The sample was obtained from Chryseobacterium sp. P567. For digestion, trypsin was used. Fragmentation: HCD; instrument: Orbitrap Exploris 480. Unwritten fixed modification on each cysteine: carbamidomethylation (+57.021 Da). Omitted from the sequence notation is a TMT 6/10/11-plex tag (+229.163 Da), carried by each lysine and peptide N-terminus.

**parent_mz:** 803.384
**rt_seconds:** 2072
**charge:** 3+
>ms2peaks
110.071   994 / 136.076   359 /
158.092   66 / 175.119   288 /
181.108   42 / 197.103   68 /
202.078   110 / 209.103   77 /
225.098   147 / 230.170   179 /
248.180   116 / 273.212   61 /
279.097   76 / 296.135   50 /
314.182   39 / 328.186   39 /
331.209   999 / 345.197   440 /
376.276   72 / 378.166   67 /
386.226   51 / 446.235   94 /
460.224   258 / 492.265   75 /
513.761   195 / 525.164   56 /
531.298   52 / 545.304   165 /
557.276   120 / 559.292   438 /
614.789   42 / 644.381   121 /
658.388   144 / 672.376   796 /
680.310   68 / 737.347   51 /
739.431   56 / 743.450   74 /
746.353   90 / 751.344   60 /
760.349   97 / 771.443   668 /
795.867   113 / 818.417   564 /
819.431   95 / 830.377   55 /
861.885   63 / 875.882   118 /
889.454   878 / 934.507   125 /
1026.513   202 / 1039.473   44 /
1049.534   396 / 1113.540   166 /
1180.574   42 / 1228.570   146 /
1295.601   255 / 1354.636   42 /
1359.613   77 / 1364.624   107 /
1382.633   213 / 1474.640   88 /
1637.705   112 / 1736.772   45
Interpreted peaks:
- y(3), 331.209
- H immonium, 110.071
- y(8), 889.454
- b(4), 672.376
- b(5), 771.443
- y(7), 818.417
- b(1), 345.197
- b(3), 559.292
- b(7), 1049.534
- Y immonium, 136.076
- y(1), 175.119
- b(2), 460.224
- b(9), 1295.601
- b(10), 1382.633
- y(9), 1026.513
- y(9)++, 513.761
- whole tag, 230.170
- y(10), 1113.540
- y(5), 545.304
- SH internal, 225.098
- y(11), 1228.570
- y(6), 658.388
- b(6), 934.507
- a(4), 644.381
- y(10)++, 557.276
- b(13)++, 875.882
- b(12)++, 795.867
- y(14), 1637.705
- b(10)-H2O, 1364.624
- b(11)++, 760.349
- y(4), 446.235
- y(13), 1474.640
- y(12), 1359.613
- HA internal, 209.103
- YD internal, 279.097
- a(5), 743.450
- y(12)++, 680.310
- SH-CO internal, 197.103
- VYD internal, 378.166
- y(1)-NH3, 158.092
- b(11)-H2O++, 751.344
- YDMD internal, 525.164
- a(3), 531.298
- SHA internal, 296.135
- y(15), 1736.772
- b(16)++, 1039.473
- HA-CO internal, 181.108
- y(11)++, 614.789
- b(8), 1180.574
- a(10), 1354.636
- y(3)-NH3, 314.182
- DVI internal, 328.186
Best hit: N(+0.98)DVIVYDMDSHACIVDGVR [firm, 99%]
Modifications: deamidation on N1 | Calculated mass: 2407.1351 Da | Cleavages seen: 17 of 18 | Precursor neutral mass: 2407.130 Da | Residues whose order the peaks leave open: G17-V18